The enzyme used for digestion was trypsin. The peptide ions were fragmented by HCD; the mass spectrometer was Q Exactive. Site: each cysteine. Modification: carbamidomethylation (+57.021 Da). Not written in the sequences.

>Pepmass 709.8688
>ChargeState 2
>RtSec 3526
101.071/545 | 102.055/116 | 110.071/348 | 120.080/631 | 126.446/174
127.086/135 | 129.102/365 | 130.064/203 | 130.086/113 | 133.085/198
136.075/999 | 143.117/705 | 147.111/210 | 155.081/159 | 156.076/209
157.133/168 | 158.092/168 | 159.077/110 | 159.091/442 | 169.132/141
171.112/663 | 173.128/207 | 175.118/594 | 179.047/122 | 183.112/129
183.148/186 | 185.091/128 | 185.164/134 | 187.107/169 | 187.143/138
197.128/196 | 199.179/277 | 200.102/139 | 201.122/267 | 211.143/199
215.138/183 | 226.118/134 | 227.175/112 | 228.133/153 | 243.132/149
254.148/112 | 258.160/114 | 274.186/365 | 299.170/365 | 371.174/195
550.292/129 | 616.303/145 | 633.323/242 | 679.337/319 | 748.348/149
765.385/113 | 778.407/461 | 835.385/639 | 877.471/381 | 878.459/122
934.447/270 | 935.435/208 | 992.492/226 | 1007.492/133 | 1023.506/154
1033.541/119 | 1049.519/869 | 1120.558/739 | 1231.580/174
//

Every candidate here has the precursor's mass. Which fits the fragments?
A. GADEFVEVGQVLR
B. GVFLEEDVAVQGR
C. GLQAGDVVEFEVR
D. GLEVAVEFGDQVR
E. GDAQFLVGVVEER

C - GLQAGDVVEFEVR.

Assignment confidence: 99%
Explained peaks:
  101.07 Q immonium
  102.06 E immonium
  120.08 F immonium
  143.12 a2
  158.09 y1-NH3
  171.11 b2
  175.12 y1
  200.10 int QA
  274.19 y2
  299.17 b3
  550.29 y4
  616.30 y11-NH3^2
  679.34 y5
  778.41 y6
  877.47 y7
  992.49 y8
  1049.52 y9
  1120.56 y10
  1231.58 y11-NH3